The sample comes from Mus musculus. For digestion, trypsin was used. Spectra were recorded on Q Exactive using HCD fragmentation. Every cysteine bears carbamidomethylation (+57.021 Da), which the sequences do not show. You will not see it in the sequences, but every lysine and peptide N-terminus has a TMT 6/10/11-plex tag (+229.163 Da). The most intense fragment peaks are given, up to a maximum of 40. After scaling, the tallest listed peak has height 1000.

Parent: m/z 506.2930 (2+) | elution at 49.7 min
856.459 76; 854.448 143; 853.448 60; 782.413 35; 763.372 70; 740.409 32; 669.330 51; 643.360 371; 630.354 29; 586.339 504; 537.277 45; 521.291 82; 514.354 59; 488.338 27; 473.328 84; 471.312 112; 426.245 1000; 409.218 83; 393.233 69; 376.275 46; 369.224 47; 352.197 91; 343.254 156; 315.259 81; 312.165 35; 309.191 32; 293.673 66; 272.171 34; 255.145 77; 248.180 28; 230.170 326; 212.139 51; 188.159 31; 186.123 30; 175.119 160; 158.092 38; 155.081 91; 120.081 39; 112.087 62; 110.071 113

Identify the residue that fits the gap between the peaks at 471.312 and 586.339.
A difference of 115.027 is observed; it matches aspartate (D), residue mass 115.027.

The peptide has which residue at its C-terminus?
Arginine (R).

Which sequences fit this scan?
{"LQDGPPR": "confident"}

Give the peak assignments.
y1 +R (175.12), y2 +P (272.17), y3 +P (369.22), y4 +G (426.25), y6 +QD (669.33), b1 +L (343.25), b2 +Q (471.31), b3 +D (586.34), b4 +G (643.36), b5 +P (740.41), y1-NH3 (158.09), y2-NH3 (255.15), y3-NH3 (352.20), y4-NH3 (409.22), a1 (315.26), internal-GP (155.08), imm R-NH3 (112.09), whole tag (230.17)

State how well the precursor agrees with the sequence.
The theoretical value, m/z 506.2929, yields a relative error of +0.3 ppm.

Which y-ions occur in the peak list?
y1, y2, y3, y4 and y6.